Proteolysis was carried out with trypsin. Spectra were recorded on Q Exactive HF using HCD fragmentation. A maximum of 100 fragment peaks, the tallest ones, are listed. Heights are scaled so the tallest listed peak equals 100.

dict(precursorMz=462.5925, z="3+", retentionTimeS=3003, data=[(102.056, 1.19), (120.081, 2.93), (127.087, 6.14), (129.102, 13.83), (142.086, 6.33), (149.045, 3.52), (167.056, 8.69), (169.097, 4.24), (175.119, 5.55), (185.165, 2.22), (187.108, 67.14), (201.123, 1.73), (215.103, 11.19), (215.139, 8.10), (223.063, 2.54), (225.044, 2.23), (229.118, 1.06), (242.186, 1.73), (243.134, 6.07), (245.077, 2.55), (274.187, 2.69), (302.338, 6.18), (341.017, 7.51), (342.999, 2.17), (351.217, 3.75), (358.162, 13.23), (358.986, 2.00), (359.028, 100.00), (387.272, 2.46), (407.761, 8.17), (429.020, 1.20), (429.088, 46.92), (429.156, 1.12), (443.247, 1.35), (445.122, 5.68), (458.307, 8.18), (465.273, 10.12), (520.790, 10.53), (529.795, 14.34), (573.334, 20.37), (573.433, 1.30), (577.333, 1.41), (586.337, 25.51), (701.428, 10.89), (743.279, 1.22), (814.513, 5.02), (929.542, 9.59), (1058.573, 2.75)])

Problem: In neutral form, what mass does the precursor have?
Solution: Take the m/z, subtract 1.00728, multiply what remains by 3, and you get 1384.756 Da.

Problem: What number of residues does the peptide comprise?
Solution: The peptide has 12 residues.

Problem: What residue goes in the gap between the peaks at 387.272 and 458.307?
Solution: They sit 71.035 apart, and that matches alanine (A) (residue mass 71.037).

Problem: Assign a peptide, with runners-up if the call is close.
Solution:
1. DVIEDLKDALVR, near certain

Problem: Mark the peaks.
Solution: 187.108 (a2) | 586.337 (y10²⁺) | 573.334 (y5) | 529.795 (y9²⁺) | 358.162 (internal-IED) | 215.103 (b2) | 701.428 (y6) | 520.790 (y9-H2O²⁺) | 465.273 (y8²⁺) | 929.542 (y8) | 458.307 (y4) | 407.761 (y7²⁺) | 215.139 (internal-IE-CO) | 243.134 (internal-IE) | 175.119 (y1) | 814.513 (y7) | 351.217 (y6²⁺) | 1058.573 (y9) | 274.187 (y2) | 245.077 (internal-ED) | 387.272 (y3) | 201.123 (internal-DL-CO) | 242.186 (internal-LK) | 577.333 (y10-H2O²⁺) | 102.056 (E immonium) | 229.118 (internal-DL)

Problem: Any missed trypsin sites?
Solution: Uncut after K7; total 1.